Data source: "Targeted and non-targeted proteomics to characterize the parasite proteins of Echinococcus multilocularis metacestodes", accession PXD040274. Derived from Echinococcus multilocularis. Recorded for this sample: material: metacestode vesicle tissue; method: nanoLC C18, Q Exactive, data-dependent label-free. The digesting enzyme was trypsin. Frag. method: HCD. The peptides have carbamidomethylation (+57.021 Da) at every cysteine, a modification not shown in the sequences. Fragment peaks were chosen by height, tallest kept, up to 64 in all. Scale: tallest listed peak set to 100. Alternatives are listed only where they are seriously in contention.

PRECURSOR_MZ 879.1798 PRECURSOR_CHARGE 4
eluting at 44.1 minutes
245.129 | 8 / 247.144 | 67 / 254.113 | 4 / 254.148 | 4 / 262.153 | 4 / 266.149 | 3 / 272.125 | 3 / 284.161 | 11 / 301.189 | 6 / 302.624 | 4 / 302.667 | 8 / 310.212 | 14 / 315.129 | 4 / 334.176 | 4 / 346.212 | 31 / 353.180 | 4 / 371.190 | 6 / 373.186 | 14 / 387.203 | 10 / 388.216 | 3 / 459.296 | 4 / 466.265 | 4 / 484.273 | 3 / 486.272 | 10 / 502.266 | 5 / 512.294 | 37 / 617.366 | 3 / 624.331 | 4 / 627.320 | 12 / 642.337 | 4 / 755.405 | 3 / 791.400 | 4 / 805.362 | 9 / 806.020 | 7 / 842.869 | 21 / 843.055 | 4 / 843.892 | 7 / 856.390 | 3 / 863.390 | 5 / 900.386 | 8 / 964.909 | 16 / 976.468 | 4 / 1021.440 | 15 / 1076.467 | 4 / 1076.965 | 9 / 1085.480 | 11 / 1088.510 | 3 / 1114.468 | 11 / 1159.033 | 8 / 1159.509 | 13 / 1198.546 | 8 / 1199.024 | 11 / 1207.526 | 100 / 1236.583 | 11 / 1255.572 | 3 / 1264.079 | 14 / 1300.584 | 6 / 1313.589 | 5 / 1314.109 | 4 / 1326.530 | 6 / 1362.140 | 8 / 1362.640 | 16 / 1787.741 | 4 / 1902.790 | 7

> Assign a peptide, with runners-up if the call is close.
VFVISASSPVLPFQIEDAMRPDEENDDHLSR
Confidence: high

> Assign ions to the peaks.
y20^2 at 1207.53, b2 at 247.14, y4 at 512.29, b3 at 346.21, y14^2 at 842.87, y16^2 at 964.91, y23^2 13C at 1362.64, y17^2 at 1021.44, y21^2 at 1264.08, int. PVL at 310.21, int. PFQ at 373.19, y5 at 627.32, y20-NH3^2 at 1199.02, int. SPV at 284.16, y9 at 1114.47, y18^2 at 1085.48, int. LPFQ at 486.27, y18-NH3^2 at 1076.97, y20^3 at 805.36, y15^2 at 900.39, y23^2 at 1362.14, y20-H2O^2 at 1198.55, int. PF at 245.13, int. QIE at 371.19, y21^3 at 843.06, y18-H2O^2 at 1076.47, b4 at 459.30, int. QIE-H2O at 353.18, y2 at 262.15, int. SSP-H2O at 254.11, y7 at 856.39, int. SPV-H2O at 266.15, int. SSP at 272.13, b6 at 617.37, y21-NH3^2 at 1255.57

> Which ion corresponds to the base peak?
The ion y20^2 gives the peak at m/z 1207.526; it corresponds to the last 20 residues (PFQIEDAMRPDEENDDHLSR), charge 2+.